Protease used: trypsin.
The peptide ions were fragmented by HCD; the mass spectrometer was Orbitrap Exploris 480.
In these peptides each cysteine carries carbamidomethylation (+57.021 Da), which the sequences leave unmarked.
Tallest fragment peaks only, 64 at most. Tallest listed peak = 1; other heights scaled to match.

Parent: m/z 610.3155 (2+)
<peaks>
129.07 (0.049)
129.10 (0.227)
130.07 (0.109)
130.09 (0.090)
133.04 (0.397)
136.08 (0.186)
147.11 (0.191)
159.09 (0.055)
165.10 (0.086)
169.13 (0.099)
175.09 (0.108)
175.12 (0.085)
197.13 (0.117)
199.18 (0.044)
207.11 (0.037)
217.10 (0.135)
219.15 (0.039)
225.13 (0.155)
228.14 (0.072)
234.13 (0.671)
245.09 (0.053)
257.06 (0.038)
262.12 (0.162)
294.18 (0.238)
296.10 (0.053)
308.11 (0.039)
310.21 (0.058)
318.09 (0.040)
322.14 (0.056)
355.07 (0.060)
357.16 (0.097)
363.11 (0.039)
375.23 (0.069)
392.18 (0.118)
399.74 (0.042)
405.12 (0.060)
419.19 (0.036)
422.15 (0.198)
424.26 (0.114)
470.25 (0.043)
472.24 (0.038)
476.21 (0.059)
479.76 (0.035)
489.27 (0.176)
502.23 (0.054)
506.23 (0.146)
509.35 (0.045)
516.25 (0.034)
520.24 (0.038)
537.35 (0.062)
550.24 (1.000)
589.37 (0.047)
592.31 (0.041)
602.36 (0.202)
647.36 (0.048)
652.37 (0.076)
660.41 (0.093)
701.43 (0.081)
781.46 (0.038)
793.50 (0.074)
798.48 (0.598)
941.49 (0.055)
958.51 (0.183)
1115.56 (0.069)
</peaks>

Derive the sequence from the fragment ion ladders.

Precursor (2+) at m/z 610.3155: neutral mass 1218.616 Da.

y ladder as read from the C-terminus, with water plus a proton (19.018) as the base:
y1 147.11: +128.09 = K
y3 375.23: +228.12 = a gap that could be D + L/I, or E + V
y4 489.27: +114.04 = N
y5 602.36: +113.09 = L/I
y6 701.43: +99.07 = V
y7 798.48: +97.05 = P
y8 958.51: +160.03 = C(+57.02)
Difference between MH+ and the last y ion: 261.11 = a gap that could be F + N

That gives [261.11 Da]CPVLN[228.12 Da]K; these steps do not settle the rest. Mass does not tell L from I, so L stands for either.

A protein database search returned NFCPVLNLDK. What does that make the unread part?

261.11 Da is NF, whose residues add up to 261.111.
228.12 Da is LD, whose residues add up to 228.111.
Peptide mass: 1218.607 Da (calculated).

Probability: 99%
What each peak is:
| m/z | ion |
|---|---|
| 129.10 | y1-H2O |
| 130.09 | y1-NH3 |
| 133.04 | C(cam) immonium |
| 147.11 | y1 |
| 234.13 | a2 |
| 245.09 | b2-NH3 |
| 310.21 | int(PVL) |
| 357.16 | int(CPV) |
| 375.23 | y3 |
| 399.74 | y7 2+ |
| 405.12 | b3-NH3 |
| 422.15 | b3 |
| 424.26 | int(PVLN) |
| 472.24 | y4-NH3 |
| 479.76 | y8 2+ |
| 489.27 | y4 |
| 537.35 | int(PVLNL) |
| 602.36 | y5 |
| 652.37 | int(PVLNLD) |
| 701.43 | y6 |
| 798.48 | y7 |
| 941.49 | y8-NH3 |
| 958.51 | y8 |